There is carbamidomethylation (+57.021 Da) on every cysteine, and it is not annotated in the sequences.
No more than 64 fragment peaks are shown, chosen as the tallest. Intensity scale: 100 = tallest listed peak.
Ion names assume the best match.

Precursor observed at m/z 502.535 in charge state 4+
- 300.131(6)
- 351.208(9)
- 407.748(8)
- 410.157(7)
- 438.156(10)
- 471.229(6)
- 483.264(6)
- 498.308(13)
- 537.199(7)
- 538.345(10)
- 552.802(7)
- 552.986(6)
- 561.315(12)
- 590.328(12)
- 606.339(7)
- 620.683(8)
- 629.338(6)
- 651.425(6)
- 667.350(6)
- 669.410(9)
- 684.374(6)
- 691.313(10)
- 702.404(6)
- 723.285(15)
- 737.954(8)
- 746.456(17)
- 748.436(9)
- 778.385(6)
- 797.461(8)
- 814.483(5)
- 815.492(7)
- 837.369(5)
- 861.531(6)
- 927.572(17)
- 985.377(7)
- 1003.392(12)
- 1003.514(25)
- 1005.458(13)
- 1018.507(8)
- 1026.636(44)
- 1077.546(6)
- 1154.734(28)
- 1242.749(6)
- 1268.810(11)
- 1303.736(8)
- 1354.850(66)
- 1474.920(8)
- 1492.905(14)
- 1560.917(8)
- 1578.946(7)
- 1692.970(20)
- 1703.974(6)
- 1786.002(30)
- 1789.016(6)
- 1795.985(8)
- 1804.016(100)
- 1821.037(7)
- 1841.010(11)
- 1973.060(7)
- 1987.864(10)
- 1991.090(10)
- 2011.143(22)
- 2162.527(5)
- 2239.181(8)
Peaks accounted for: y5(2+) at 351.208, y6 at 814.483, y6(2+) at 407.748, y7 at 927.572, y8 at 1026.636, y9 at 1154.734, y11 at 1354.850, y12(2+) at 746.456, y13 at 1578.946, y14 at 1692.970, y15 at 1821.037, y5-17 at 684.374, y6-17 at 797.461, y11-17(2+) at 669.410, y12-17(2+) at 737.954, y13-18 at 1560.917, y15-17 at 1804.016, b6-17 at 723.285
ID: WQNSHSIKVILQELRR (confidence 99%)
Formula: C89H147N29O24
Share of listed intensity explained: 47%
Cleavages seen: 10 of 15
Precursor neutral mass: 2006.111 Da
Residues the ladder does not order: S6-I7, Q12-R16

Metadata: This one is from Mus musculus. Conditions of this sample: treatment: proximity-dependent biotinylation of Lima1 interactors; extract: anti-biotin antibody enrichment of biotinylated peptides. The peptides result from digestion with trypsin. The instrument in this experiment was timsTOF Pro. Processing: isotope clusters collapsed and converted to charge 1; other peaks left as measured.